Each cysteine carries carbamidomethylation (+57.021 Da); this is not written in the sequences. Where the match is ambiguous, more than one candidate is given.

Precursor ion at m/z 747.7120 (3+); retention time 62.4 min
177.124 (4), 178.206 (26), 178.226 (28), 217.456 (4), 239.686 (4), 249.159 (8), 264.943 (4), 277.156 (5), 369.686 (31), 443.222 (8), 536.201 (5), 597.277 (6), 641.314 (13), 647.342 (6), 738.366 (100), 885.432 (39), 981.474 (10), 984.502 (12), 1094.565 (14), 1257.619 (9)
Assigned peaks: 641.314 y6, 738.366 y7 +P, 369.686 y7 2+, 885.432 y8 +F, 443.222 y8 2+, 984.502 y9 +V, 277.156 b2 +YI, 647.342 b4 +K(gg)Q, 1094.565 b9, 1257.619 b10 +Y, 249.159 a2
What it could be: {"YIK(gg)QLGGGYYVFPGASHNR": "probable"}
Calculated mass: 2240.1127 Da
Precursor mass error: +0.7 ppm
Share of listed intensity explained: 73%
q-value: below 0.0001
From protein: Deoxynucleoside triphosphate triphosphohydrolase SAMHD1 (SAMHD1, Q9Y3Z3)
Measured neutral mass: 2240.114 Da

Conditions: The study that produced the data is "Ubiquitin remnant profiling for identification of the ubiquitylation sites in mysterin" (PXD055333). organism=Homo sapiens. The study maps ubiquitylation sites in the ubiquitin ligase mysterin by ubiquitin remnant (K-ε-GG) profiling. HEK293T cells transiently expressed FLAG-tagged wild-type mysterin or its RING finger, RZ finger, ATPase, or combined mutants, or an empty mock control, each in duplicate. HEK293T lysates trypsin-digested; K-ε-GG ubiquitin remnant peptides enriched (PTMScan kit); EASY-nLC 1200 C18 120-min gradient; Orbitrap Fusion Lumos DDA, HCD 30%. Recorded for this sample: strain: HEK293T; material: cells; genotype: mysterin RING finger mutant (H4014N) overexpression; extract: K-ε-GG ubiquitin remnant peptide enrichment. The sample was digested using trypsin. Measured on Orbitrap Fusion Lumos (HCD).